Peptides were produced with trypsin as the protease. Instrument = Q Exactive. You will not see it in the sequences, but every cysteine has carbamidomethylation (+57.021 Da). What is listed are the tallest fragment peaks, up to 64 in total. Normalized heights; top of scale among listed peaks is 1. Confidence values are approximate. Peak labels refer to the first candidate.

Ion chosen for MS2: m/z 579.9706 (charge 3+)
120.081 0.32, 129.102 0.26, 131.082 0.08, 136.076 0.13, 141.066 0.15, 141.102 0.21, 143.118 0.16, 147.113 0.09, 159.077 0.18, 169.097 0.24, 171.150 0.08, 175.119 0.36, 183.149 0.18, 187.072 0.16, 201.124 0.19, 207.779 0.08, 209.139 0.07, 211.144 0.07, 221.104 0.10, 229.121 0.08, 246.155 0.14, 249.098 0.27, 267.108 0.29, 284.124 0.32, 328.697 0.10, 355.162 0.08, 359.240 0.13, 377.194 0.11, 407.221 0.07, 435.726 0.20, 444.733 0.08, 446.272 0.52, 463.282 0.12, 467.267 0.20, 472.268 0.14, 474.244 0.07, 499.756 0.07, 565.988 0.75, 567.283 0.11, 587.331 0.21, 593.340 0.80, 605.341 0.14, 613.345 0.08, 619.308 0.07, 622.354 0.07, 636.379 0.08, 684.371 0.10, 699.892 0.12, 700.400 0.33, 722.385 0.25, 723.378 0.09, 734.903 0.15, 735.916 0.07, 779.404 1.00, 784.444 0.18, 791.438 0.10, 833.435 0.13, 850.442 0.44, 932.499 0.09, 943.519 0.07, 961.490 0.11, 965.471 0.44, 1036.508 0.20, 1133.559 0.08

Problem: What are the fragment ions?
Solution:
120.081,imm(F)
141.102,int PA-28
159.077,int AD-28
169.097,int PA
175.119,y1
183.149,int PL-28
187.072,int AD
201.124,int SL
211.144,int PL
246.155,y2
249.098,b2-18
267.108,b2
284.124,int PAD
355.162,int PADA
359.240,y3
377.194,b3-18
435.726,b8-18^2
444.733,b8^2
446.272,y4
474.244,b4-18
499.756,b10-18^2
567.283,y11^2
587.331,b5-18
593.340,y5
605.341,b5
722.385,y6
779.404,y7
850.442,y8
965.471,y9
1036.508,y10
1133.559,y11

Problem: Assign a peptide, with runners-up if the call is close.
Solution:
* EHKPLPADAGEFSLAR	very high

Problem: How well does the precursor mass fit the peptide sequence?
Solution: The calculated value is m/z 579.9688, and the resulting error is +3.1 ppm.

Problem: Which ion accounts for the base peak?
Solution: mz=779.404; ion=y7; description=the last 7 residues (GEFSLAR), charge 1+

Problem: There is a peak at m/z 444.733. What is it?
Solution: m/z: 444.733 | Ion: b8^2 | Description: the first 8 residues (EHKPLPAD), charge 2+